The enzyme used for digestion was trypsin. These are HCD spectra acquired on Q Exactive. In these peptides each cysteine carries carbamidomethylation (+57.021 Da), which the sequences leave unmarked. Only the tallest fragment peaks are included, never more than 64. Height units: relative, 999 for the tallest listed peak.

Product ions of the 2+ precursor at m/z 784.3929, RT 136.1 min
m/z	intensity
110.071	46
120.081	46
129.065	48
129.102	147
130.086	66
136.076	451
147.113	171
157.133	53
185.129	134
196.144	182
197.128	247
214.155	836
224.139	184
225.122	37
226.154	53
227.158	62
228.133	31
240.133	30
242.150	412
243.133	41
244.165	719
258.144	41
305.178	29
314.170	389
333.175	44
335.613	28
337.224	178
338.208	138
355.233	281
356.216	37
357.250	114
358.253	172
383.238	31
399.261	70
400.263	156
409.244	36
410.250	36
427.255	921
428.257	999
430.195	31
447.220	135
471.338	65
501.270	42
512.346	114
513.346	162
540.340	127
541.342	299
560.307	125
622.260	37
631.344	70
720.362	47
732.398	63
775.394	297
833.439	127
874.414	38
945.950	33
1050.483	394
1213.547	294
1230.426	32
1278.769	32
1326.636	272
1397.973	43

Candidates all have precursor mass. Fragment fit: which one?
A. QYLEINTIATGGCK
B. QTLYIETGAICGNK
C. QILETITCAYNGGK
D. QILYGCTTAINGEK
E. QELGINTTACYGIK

Answer: D, QILYGCTTAINGEK. In terms of matched b and y ions, the counts are 2 for A, 2 for B, 6 for C, 13 for D and 2 for E.

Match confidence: firm
Fragment matches:
129.10  y1-18
130.09  y1-17
136.08  immonium Y
147.11  y1
157.13  int AI-28
185.13  int AI
214.16  a2
224.14  b2-18
225.12  b2-17
228.13  int IN
242.15  b2
258.14  y2-18
333.18  y3
337.22  b3-18
338.21  b3-17
355.23  b3
430.20  y4-17
447.22  y4
501.27  b4-17
560.31  y5
631.34  y6
720.36  y13^2
732.40  y7
775.39  parent-18^2
833.44  y8
1050.48  y10
1213.55  y11
1326.64  y12